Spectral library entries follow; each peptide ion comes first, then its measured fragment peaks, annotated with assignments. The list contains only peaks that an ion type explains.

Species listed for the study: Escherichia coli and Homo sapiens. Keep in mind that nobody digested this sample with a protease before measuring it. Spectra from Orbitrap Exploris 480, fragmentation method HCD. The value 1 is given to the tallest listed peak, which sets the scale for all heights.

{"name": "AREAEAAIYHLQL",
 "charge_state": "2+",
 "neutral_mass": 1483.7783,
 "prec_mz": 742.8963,
 "productMz": [110.071, 132.102, 136.076, 211.119, 223.156, 242.150, 243.133, 251.150, 260.162, 273.134, 301.130, 373.246, 379.210, 406.719, 414.215, 488.250, 510.306, 556.779, 613.321, 628.304, 671.348, 673.370, 677.350, 699.342, 733.903, 734.387, 784.433, 812.428, 857.488, 947.495, 975.491, 1084.555, 1112.552, 1197.641, 1225.636],
 "rel_int": [0.896, 0.027, 0.277, 0.033, 0.045, 0.200, 0.071, 0.097, 0.048, 0.038, 0.051, 0.030, 0.038, 0.041, 0.047, 0.023, 0.092, 0.618, 0.269, 0.031, 0.028, 0.054, 0.241, 0.145, 0.040, 0.094, 0.109, 0.451, 0.025, 0.184, 1.000, 0.072, 0.206, 0.057, 0.071],
 "ion": ["H immonium", "y1", "Y immonium", "b2-NH3", "HL-CO internal", "y2-H2O", "y2-NH3", "HL internal", "y2", "YH-CO internal", "YH internal", "y3", "HLQ internal", "b8 2+", "IYH internal", "b9 2+", "y4", "b10 2+", "b11 2+", "b6", "a7", "y5", "b12 2+", "b7", "parent-H2O 2+", "parent-NH3 2+", "a8", "b8", "y7", "a9", "b9", "a10", "b10", "a11", "b11"]}
How sure: 0.99